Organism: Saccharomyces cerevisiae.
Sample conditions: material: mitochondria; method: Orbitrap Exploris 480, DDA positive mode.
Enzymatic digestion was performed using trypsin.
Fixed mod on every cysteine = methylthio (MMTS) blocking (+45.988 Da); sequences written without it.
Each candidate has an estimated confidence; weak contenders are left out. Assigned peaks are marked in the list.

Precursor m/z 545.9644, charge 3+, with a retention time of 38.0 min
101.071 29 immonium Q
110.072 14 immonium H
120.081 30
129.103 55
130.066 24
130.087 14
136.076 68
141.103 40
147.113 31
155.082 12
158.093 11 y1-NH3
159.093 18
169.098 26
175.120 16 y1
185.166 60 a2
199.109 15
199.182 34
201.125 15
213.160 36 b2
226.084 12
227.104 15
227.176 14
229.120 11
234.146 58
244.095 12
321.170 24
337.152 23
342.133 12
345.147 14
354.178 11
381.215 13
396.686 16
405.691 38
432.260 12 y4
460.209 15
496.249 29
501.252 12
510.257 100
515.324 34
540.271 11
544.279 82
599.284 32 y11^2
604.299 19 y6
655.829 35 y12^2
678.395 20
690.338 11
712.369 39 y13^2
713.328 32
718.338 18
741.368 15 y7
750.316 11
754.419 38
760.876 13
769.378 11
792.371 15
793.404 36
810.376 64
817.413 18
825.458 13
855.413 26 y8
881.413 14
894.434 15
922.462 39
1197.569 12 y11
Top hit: VLLIDQVNHGDSAVR [0.99]
PTMs: none; Chemical formula: C70H118N22O23; Cleavages seen: 8 of 14; Protein match: Peroxisomal membrane protein LPX1 (LPX1, Q12405); Protein's organism: Saccharomyces cerevisiae